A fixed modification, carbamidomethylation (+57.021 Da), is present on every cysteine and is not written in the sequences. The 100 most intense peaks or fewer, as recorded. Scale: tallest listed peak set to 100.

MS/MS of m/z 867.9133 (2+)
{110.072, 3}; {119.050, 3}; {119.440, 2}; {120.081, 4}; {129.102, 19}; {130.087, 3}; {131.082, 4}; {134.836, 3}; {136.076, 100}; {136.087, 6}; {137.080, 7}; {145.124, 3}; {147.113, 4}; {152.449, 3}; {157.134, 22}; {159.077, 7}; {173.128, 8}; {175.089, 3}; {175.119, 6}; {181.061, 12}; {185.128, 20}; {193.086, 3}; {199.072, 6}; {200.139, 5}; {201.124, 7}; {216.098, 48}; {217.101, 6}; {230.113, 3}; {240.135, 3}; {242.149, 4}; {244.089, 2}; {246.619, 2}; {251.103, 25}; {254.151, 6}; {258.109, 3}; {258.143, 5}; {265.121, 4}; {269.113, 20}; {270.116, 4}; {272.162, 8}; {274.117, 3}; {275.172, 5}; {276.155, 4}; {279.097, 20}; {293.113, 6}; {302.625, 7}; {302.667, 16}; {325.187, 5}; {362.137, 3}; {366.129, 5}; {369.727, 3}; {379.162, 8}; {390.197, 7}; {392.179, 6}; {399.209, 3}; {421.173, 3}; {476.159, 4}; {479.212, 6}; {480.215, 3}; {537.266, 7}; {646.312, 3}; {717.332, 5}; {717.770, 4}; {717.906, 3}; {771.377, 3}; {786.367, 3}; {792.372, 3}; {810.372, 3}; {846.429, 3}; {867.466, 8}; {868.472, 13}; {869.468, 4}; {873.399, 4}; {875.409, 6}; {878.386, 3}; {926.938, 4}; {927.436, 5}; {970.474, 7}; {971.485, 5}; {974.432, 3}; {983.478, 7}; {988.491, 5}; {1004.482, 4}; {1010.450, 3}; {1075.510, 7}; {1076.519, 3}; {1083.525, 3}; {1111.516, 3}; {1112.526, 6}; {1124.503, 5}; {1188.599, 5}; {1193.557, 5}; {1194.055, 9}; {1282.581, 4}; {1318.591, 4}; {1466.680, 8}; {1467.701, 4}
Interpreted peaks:
136.076 → imm(Y)
137.080 → imm(Y) iso1
157.134 → a2
185.128 → b2
230.113 → internal ASA
251.103 → y2-H2O
254.151 → b3-H2O
269.113 → y2
270.116 → y2 iso1
272.162 → b3
325.187 → b4-H2O
366.129 → y3-H2O
392.179 → internal LYD
479.212 → internal SLYD
480.215 → internal SLYD iso1
875.409 → b9
970.474 → b10-H2O
971.485 → b10-H2O iso1
988.491 → b10
1075.510 → b11
1076.519 → b11 iso1
1188.599 → b12
1466.680 → b14
Best hit: LASASDDKSISLYDYS
Confidence in the match: 90%
Elemental formula: C75H115N17O30; Monoisotopic mass: 1733.7996 Da; Error: +7.2 ppm; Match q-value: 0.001; Protein: Uncharacterized protein (LOC100833314, I1IJL2); Organism: Brachypodium distachyon

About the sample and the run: The sample originates from Brachypodium distachyon. Recorded for this sample: material: leaf; health: healthy; extract: co-immunoprecipitation eluate, in-gel trypsin digest. For digestion, trypsin was used. For these measurements the instrument was Q Exactive HF and fragmentation was done by HCD.